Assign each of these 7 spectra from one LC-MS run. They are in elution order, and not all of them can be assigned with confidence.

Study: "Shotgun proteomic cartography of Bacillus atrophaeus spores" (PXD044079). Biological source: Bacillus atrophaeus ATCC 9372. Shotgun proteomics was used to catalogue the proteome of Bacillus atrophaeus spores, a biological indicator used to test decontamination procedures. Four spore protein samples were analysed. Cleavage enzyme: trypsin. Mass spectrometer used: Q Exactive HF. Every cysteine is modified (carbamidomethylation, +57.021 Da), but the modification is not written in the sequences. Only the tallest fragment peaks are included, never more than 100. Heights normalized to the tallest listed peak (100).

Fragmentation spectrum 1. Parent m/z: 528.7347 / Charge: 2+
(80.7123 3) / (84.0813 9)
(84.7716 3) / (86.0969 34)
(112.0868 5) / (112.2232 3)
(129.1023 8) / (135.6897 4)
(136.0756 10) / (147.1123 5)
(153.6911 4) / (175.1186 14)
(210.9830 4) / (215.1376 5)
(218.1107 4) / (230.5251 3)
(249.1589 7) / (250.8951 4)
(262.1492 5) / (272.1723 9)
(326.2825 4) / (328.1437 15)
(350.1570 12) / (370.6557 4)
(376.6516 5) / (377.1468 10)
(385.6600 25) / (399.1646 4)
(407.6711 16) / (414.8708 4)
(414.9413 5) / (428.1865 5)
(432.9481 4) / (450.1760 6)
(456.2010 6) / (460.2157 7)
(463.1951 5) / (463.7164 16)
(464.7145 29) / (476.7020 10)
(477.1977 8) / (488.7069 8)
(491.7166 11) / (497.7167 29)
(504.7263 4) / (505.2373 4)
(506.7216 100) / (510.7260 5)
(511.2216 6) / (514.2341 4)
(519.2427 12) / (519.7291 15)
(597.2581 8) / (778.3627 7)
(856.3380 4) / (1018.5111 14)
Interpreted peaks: nothing assigned
Ranked matches: unidentified
Observed mass: 1055.455 Da

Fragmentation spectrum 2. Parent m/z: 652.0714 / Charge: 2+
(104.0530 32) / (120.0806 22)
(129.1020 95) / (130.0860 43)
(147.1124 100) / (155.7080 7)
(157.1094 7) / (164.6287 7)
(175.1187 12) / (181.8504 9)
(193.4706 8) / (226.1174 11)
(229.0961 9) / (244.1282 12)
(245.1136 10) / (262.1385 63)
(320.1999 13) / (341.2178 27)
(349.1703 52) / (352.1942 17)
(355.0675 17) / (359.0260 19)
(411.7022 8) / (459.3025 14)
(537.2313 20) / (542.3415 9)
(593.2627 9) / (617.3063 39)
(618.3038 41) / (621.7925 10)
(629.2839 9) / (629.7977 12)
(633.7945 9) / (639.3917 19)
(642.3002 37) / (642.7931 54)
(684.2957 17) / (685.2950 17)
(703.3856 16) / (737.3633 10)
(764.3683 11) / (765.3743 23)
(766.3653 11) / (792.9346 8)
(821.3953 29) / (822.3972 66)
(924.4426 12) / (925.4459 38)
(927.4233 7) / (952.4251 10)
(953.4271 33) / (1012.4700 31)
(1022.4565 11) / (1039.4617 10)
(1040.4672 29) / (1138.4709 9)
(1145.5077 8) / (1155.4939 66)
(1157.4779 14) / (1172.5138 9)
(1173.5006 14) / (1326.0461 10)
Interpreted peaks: nothing assigned
Ranked matches: unidentified
Observed mass: 1302.128 Da

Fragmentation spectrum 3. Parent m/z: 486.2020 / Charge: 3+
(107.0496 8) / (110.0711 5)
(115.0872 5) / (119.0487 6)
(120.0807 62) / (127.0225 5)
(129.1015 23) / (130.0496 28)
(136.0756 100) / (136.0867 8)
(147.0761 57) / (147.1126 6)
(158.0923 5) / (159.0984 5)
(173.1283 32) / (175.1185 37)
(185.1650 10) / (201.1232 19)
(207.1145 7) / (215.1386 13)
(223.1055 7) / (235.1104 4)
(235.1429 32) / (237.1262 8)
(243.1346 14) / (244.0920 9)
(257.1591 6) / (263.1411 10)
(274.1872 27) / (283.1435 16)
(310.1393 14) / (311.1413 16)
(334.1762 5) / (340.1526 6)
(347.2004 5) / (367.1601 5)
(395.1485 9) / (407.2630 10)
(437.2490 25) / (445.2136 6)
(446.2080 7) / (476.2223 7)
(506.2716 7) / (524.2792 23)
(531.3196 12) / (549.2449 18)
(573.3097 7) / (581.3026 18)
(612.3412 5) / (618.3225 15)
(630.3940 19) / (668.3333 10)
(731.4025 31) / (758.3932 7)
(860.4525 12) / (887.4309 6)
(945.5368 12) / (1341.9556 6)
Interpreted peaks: nothing assigned
Ranked matches: unknown
Observed mass: 1455.584 Da

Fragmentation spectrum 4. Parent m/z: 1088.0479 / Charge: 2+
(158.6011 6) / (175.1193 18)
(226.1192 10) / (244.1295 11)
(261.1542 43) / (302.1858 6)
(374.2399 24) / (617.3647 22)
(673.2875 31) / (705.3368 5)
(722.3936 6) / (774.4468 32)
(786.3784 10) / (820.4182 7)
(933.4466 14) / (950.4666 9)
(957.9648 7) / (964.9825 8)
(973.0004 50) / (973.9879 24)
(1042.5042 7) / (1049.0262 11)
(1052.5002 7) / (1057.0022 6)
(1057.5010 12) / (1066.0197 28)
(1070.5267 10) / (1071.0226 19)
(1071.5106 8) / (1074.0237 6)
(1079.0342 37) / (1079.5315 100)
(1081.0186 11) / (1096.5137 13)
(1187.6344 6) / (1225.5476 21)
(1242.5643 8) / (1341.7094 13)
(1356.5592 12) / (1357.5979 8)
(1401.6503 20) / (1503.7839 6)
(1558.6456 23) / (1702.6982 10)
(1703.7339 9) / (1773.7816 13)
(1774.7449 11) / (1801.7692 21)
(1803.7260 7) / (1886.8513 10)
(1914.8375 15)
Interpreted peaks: nothing assigned
Ranked matches: no peptide assigned
Observed mass: 2174.081 Da
Part of the spectrum fits: TREGNDLFYEMSDSGVINK (2+, m/z 1088.00): y2 261.1542, y3 374.2399, y6 617.3647, b6 673.2875, b7 786.3784, b8 933.4466, y9 950.4666, b10 1225.5476, y11 1242.5643, b13 1558.6456, b15 1702.6982, b16 1801.7692

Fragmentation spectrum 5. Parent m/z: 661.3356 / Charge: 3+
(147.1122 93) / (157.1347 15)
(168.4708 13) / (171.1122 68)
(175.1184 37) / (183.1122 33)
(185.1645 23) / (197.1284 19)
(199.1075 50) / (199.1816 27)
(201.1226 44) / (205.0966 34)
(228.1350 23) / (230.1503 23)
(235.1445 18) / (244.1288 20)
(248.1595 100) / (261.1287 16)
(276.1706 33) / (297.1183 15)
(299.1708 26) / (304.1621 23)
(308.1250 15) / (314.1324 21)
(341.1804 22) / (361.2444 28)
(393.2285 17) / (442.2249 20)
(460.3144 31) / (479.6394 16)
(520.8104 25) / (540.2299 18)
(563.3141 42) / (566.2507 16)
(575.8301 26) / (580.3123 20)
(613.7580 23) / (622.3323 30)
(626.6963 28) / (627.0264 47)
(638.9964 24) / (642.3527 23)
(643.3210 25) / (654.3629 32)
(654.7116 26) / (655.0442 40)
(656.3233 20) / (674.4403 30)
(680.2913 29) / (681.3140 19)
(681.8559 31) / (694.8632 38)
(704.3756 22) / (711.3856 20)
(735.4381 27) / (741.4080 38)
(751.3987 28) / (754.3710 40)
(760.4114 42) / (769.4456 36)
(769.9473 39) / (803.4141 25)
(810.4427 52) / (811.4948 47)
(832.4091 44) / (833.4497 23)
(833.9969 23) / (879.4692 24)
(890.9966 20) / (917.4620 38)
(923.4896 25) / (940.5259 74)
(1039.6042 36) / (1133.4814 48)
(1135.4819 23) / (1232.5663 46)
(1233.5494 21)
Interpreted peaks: nothing assigned
Ranked matches: no confident match
Observed mass: 1980.985 Da

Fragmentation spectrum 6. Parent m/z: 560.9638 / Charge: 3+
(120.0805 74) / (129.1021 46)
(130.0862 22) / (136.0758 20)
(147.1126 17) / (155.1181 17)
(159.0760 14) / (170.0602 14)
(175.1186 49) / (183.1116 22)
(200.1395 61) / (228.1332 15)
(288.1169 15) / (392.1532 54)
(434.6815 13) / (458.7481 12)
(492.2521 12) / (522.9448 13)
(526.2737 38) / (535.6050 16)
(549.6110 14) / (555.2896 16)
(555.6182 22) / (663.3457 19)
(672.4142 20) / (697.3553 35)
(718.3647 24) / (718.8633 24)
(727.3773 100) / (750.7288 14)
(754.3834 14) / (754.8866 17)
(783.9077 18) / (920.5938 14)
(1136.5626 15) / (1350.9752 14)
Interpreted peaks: nothing assigned
Ranked matches: no reliable match
Observed mass: 1679.870 Da

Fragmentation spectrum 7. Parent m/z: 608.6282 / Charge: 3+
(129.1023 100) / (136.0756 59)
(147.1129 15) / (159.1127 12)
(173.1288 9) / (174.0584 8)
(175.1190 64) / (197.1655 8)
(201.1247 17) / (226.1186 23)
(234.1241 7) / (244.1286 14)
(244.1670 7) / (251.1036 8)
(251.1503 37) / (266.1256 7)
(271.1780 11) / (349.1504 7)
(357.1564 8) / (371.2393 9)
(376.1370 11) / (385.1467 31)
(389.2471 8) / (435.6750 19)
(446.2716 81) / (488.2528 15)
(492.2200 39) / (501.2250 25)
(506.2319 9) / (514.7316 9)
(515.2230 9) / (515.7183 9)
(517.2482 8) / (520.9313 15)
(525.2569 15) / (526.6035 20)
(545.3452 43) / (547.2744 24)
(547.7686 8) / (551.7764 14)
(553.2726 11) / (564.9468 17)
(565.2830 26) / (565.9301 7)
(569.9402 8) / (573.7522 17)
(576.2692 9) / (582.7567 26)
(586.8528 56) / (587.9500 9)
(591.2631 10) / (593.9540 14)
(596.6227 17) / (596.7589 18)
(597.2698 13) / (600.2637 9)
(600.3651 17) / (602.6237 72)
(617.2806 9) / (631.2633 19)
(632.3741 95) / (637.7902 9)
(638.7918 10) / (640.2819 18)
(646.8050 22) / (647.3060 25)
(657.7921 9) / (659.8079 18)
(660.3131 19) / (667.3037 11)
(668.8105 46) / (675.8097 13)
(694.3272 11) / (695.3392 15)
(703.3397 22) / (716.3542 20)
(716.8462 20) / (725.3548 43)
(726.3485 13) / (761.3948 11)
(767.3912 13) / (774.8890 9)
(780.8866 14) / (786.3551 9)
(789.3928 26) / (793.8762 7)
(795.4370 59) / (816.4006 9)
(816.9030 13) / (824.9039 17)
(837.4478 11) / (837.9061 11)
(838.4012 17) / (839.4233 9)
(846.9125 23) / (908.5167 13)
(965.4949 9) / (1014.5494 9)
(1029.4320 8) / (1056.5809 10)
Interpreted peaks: nothing assigned
Ranked matches: no reliable match
Observed mass: 1822.863 Da